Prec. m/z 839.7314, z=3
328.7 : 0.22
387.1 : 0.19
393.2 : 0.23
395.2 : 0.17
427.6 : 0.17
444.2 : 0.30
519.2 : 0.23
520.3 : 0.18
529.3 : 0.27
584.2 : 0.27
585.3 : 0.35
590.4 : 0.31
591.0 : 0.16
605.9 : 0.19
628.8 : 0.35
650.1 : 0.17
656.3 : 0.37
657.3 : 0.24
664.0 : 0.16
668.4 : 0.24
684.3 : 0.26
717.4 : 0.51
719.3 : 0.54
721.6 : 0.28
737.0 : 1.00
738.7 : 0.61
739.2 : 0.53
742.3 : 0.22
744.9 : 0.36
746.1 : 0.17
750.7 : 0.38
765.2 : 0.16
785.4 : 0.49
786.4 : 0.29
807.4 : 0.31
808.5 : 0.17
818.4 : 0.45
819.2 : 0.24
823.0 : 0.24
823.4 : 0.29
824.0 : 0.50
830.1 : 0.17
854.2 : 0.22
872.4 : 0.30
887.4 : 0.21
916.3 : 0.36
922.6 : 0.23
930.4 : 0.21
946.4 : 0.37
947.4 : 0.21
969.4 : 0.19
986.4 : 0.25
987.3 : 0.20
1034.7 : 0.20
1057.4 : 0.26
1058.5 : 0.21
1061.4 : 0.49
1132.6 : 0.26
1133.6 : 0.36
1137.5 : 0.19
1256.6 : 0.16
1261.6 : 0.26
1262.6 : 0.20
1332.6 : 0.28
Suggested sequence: RDAEIAESNAQAEADQVEAESKR, 99%
Mass error: -0.6 ppm
Cleavages seen: 15 of 22
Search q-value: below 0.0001
Protein's organism: Trichodesmium erythraeum
Observed mass: 2516.172 Da
Order not shown by the fragments: R1-I5, E20-R23
Fragment matches: y6 at 719.3, b7 at 785.4, y9 at 1061.4, y7 at 818.4, y8 at 946.4, b6 at 656.3, b5 at 585.3, b12^2 at 628.8, y5 at 590.4, a4 at 444.2, b8 at 872.4, y15^2 at 823.4, y12 at 1332.6, b10^2 at 529.3, b10 at 1057.4, y10 at 1132.6, b13-H2O^2 at 684.3, y11 at 1261.6, b9 at 986.4, y7 M+1 at 819.2, y4 at 519.2, b7^2 at 393.2, b6^2 at 328.7, b10 M+1 at 1058.5, y8 M+1 at 947.4, y11 M+1 at 1262.6, b9 M+1 at 987.3, b9-NH3 at 969.4, b12 at 1256.6

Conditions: organism=Trichodesmium erythraeum IMS101. Conditions of this sample: strain: IMS101. The peptides result from digestion with trypsin. The instrument was Orbitrap Fusion. Fragment m/z values are accurate only to about 0.5.